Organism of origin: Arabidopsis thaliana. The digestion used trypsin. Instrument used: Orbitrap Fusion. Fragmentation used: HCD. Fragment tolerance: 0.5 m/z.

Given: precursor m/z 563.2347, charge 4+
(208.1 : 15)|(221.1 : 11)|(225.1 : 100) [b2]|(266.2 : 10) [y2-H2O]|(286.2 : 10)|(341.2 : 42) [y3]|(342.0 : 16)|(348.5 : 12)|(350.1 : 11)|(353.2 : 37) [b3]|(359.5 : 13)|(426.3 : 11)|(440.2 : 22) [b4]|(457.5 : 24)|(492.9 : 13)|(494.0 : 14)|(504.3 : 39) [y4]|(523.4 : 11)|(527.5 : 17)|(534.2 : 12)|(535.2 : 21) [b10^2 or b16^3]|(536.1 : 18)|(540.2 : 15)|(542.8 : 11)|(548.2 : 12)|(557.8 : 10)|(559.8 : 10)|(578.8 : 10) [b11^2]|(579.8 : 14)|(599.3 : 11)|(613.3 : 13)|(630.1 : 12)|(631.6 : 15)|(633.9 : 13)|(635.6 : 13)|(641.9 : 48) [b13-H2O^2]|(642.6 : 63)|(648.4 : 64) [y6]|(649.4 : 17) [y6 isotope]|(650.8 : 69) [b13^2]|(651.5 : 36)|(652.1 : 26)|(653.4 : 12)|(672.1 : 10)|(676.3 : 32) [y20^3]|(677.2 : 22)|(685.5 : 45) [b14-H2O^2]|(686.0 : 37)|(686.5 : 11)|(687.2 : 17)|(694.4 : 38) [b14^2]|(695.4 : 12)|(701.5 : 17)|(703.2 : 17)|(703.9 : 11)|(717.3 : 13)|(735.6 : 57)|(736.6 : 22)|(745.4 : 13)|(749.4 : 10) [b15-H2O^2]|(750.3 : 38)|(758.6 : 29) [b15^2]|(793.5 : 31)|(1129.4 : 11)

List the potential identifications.
SHQSSYGQHGSGSSQSSGYGQH [0.99]

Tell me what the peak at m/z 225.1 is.
The peak at m/z 225.1 is assigned to b2, which represents the first 2 residues (SH), charge 1+.